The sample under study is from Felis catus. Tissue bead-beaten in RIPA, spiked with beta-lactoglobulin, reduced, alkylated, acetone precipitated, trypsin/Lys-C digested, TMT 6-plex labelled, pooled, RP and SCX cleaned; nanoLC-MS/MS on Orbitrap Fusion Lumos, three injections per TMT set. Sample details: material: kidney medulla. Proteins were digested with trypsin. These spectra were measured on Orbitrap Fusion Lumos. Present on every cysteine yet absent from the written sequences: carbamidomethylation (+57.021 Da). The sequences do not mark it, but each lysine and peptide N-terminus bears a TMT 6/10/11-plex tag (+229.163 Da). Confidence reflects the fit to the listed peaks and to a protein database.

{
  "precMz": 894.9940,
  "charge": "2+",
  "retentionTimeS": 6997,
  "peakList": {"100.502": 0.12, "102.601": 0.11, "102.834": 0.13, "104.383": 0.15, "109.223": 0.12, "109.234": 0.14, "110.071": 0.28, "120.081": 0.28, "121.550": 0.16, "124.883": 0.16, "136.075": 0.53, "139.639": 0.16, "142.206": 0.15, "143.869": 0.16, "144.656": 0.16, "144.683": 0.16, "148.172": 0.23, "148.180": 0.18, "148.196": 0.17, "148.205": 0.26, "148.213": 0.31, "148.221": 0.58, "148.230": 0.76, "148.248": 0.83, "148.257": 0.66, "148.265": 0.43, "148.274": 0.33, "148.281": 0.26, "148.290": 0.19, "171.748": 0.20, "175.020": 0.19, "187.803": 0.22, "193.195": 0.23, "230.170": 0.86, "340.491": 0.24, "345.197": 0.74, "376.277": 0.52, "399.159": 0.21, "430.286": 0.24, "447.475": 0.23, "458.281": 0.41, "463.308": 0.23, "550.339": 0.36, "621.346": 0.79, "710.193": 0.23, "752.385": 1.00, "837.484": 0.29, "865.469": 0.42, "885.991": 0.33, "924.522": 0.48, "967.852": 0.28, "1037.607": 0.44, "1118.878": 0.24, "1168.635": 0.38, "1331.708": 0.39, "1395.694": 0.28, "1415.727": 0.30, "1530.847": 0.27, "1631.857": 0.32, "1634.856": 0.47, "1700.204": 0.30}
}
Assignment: DIYMLSSTVSSK, probability 0.99
Calculated monoisotopic mass: 1787.9745 Da
Mass error: -0.6 ppm
Taxon: Felis catus
Neutral mass: 1787.973 Da
Residues whose order the peaks leave open: S7-V9
Fragment annotation:
ion	m/z
y(1)	376.277
y(2)	463.308
y(3)	550.339
y(6)	837.484
y(7)	924.522
y(8)	1037.607
y(9)	1168.635
y(10)	1331.708
b(1)	345.197
b(2)	458.281
b(3)	621.346
b(4)	752.385
b(5)	865.469
b(11)-H2O	1395.694
a(2)	430.286
p-H2O^2	885.991
Y immonium	136.075
cleaved tag	230.170